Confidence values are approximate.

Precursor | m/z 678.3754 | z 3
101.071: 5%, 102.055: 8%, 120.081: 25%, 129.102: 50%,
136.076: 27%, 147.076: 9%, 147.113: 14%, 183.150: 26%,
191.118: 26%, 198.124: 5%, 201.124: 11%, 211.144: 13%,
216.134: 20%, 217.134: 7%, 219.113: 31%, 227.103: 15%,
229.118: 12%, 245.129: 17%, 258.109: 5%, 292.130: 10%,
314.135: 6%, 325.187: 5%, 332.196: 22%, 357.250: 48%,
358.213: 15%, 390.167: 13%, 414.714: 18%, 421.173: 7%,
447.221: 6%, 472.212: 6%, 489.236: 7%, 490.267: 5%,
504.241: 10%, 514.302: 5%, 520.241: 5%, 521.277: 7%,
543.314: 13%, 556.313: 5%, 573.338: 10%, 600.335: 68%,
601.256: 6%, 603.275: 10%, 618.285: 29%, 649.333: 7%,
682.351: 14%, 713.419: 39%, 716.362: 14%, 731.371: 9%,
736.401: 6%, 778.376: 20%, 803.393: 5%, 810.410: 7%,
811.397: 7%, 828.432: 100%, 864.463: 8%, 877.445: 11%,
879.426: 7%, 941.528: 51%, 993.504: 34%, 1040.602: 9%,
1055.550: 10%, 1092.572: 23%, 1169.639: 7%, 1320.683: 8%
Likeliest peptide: SKPFIYQEVIDLGGEPIK
Confidence in the match: fairly confident
Alternatives: n/a
Formula: C95H149N21O28
Mass error: +8.0 ppm
Observed mass: 2032.104 Da
Fragment matches: 600.34 [y(6)], 941.53 [y(9)], 129.10 [y(1)-18], 357.25 [y(3)], 713.42 [y(7)], 993.50 [b(8)], 136.08 [imm(Y)], 183.15 [internal PI-28], 120.08 [imm(F)], 1092.57 [b(9)], 216.13 [b(2)], 778.38 [internal PFIYQE], 245.13 [internal PF], 358.21 [internal PFI], 227.10 [internal EP], 147.11 [y(1)], 211.14 [internal PI], 543.31 [y(5)], 229.12 [internal EV], 201.12 [internal EV-28], 292.13 [internal YQ], 573.34 [b(5)], 1040.60 [y(10)], 1320.68 [b(11)], 102.06 [imm(E)], 864.46 [b(7)], 421.17 [internal YQE], 1169.64 [y(11)], 649.33 [internal PFIYQ], 217.13 [internal PF-28], 521.28 [internal PFIY], 736.40 [b(6)], 198.12 [b(2)-18], 101.07 [imm(Q)], 556.31 [b(5)-17], 258.11 [internal QE], 520.24 [internal YQEV]

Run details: Species sampled: Homo sapiens. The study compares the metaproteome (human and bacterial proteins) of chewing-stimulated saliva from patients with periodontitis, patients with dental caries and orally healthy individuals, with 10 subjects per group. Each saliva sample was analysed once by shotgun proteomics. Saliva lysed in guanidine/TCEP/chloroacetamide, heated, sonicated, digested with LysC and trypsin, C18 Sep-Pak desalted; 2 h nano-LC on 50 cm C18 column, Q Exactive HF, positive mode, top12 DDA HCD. Sample details: material: stimulated saliva; extract: LysC and trypsin digest; method: nano-LC C18 reversed phase, Q Exactive HF, top12 DDA HCD. Ions fragmented via HCD.